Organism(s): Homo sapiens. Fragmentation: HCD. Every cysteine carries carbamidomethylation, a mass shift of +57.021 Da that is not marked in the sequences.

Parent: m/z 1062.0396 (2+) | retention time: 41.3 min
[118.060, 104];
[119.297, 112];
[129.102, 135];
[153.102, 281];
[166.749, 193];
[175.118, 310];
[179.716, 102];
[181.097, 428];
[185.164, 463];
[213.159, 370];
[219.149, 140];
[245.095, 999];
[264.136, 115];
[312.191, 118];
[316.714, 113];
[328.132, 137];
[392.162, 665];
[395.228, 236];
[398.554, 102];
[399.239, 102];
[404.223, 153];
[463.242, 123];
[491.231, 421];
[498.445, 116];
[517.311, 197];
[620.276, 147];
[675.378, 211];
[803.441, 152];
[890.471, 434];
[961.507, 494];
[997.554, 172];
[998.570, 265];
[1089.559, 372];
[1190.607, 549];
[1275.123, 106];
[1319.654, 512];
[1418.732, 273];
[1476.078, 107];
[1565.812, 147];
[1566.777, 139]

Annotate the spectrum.
175.12 = y1 +R | 404.22 = y3 +QT | 517.31 = y4 +L | 675.38 = y6 +GT | 803.44 = y7 +Q | 890.47 = y8 +S | 961.51 = y9 +A | 1089.56 = y10 +Q | 1190.61 = y11 +T | 1319.65 = y12 +E | 1418.73 = y13 +V | 1565.81 = y14 +F | 213.16 = b2 +VL | 185.16 = a2 | 245.10 = int(PM(ox)) | 312.19 = int(LTP) | 392.16 = int(PM(ox)F) | 491.23 = int(PM(ox)FV) | 620.28 = int(PM(ox)FVE)

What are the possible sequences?
VLTPM(ox)FVETQASQGTLQTR
Estimated probability: 0.99

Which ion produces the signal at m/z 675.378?
What appears at m/z 675.378 is y6, namely the last 6 residues (GTLQTR), charge 1+.